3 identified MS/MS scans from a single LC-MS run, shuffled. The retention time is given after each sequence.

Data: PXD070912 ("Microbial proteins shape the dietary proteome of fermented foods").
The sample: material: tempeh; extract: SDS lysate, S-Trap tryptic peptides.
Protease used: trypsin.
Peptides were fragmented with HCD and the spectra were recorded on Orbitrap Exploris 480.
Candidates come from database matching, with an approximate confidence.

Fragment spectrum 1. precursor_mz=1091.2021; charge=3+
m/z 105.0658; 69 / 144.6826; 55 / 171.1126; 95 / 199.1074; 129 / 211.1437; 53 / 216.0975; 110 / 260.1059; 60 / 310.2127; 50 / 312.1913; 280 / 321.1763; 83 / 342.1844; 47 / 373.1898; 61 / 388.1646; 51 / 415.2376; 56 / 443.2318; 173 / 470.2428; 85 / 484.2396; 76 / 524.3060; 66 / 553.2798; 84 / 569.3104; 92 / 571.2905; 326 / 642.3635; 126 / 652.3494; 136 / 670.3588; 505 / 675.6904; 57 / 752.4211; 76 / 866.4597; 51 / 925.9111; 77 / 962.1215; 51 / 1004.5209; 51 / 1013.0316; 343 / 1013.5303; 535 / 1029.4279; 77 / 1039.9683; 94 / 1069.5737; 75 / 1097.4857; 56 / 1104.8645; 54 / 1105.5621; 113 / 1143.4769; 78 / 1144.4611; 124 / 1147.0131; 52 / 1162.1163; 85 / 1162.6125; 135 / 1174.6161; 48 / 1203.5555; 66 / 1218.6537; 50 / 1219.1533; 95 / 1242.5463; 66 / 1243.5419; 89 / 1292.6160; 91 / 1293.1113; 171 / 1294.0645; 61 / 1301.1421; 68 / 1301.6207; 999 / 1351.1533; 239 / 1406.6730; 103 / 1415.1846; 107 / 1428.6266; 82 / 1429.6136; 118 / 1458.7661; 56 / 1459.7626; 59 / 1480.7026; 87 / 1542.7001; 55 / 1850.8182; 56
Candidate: TPLMQVPVLVDLN(+0.98)GNHLWVN(+0.98)C(+57.02)EQQYSSK
Reliability: high, 85%
Competing matches: TPLMQVPVLVDLN(+0.98)GN(+0.98)HLWVNC(+57.02)EQQYSSK (very low, 5%)
The doubt is over which residue is modified.
What each peak is (best match): {"171.1126": "a2", "199.1074": "b2", "211.1437": "internal PL", "260.1059": "internal MQ", "310.2127": "internal PVL", "312.1913": "b3", "321.1763": "y3", "342.1844": "internal PLM", "373.1898": "internal LMQ", "415.2376": "a4", "443.2318": "b4", "470.2428": "internal PLMQ", "484.2396": "y4", "524.3060": "internal PVLVD", "553.2798": "b5-H2O", "569.3104": "internal PLMQV", "571.2905": "b5", "642.3635": "a6", "652.3494": "b6-H2O", "670.3588": "b6", "925.9111": "y15 2+", "1029.4279": "y8", "1039.9683": "y17 2+", "1097.4857": "y18 2+", "1144.4611": "y9", "1147.0131": "y19 2+", "1203.5555": "y20 2+", "1243.5419": "y10", "1292.6160": "y22-H2O 2+", "1293.1113": "y22-NH3 2+", "1301.6207": "y22 2+", "1351.1533": "y23 2+", "1406.6730": "y24-NH3 2+", "1415.1846": "y24 2+", "1429.6136": "y11", "1480.7026": "y25 2+", "1542.7001": "y12", "1850.8182": "y15"}
Retention time: 110.1 min

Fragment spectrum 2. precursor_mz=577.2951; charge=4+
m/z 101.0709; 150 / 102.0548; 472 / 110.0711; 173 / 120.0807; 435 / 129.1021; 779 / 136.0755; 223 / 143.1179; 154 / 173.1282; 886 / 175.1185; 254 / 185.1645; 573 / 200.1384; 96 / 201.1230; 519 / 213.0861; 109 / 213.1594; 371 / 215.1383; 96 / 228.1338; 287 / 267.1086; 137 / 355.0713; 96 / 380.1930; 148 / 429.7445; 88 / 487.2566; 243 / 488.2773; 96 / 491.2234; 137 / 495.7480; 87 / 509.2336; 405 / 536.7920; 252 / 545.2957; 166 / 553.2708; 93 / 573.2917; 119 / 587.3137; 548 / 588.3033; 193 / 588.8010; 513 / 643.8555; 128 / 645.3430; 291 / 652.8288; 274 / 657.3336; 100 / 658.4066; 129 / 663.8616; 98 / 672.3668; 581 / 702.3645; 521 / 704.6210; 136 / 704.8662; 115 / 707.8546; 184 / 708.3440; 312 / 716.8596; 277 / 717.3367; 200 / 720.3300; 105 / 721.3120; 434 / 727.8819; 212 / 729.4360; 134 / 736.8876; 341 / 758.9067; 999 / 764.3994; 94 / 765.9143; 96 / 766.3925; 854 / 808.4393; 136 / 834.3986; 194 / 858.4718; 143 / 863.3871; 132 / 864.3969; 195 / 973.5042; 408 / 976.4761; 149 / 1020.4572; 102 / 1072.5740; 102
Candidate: EHLEPN(+0.98)LEGLTVDEAIQNKR
Reliability: high, 95%
What each peak is: {"101.0709": "immonium Q", "102.0548": "a1", "110.0711": "immonium H", "175.1185": "y1", "267.1086": "b2", "380.1930": "b3", "429.7445": "y7 2+", "487.2566": "y8 2+", "491.2234": "b4-H2O", "509.2336": "b4", "536.7920": "y9 2+", "587.3137": "y10 2+", "643.8555": "y11 2+", "672.3668": "y12 2+", "721.3120": "b6", "727.8819": "y13-H2O 2+", "729.4360": "y6", "736.8876": "y13 2+", "834.3986": "b7", "858.4718": "y7", "973.5042": "y8", "1020.4572": "b9", "1072.5740": "y9"}
Retention time: 69.1 min

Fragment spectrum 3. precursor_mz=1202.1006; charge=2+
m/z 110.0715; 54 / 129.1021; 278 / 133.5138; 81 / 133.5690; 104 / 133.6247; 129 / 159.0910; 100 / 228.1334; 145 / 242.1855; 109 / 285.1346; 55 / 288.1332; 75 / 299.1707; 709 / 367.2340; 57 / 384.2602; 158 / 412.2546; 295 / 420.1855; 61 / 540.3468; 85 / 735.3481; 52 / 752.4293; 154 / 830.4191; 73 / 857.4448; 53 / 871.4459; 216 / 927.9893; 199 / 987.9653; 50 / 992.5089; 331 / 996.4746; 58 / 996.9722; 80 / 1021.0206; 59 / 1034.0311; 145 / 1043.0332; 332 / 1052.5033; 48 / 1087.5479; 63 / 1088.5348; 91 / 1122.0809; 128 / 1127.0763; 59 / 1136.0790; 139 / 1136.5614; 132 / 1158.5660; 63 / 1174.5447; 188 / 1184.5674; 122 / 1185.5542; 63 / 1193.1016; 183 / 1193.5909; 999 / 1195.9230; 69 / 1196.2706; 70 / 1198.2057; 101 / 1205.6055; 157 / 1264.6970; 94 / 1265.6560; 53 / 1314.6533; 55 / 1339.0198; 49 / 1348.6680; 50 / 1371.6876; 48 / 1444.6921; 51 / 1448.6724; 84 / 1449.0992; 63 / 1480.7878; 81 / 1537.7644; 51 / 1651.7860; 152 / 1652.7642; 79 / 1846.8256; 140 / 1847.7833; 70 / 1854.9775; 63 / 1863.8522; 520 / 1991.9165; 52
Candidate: LNALKPDNRIESEGGFIETWN
Reliability: very high, 99%
What each peak is: {"159.0910": "immonium W", "228.1334": "b2", "242.1855": "internal LK", "288.1332": "internal TW", "299.1707": "b3", "384.2602": "a4", "412.2546": "b4", "420.1855": "y3", "540.3468": "b5", "752.4293": "b7", "871.4459": "b16 2+", "927.9893": "b17 2+", "987.9653": "y17-NH3 2+", "992.5089": "b18 2+", "996.4746": "y17 2+", "996.9722": "y17 2+ isotope", "1034.0311": "b19-H2O 2+", "1043.0332": "b19 2+", "1088.5348": "y19 2+", "1127.0763": "b20-H2O 2+", "1136.0790": "b20 2+", "1136.5614": "y20-H2O 2+", "1193.1016": "precursor-H2O 2+", "1193.5909": "precursor-NH3 2+", "1264.6970": "b11", "1480.7878": "b13", "1651.7860": "y14", "1846.8256": "y16-NH3", "1854.9775": "b17", "1863.8522": "y16"}
Retention time: 79.8 min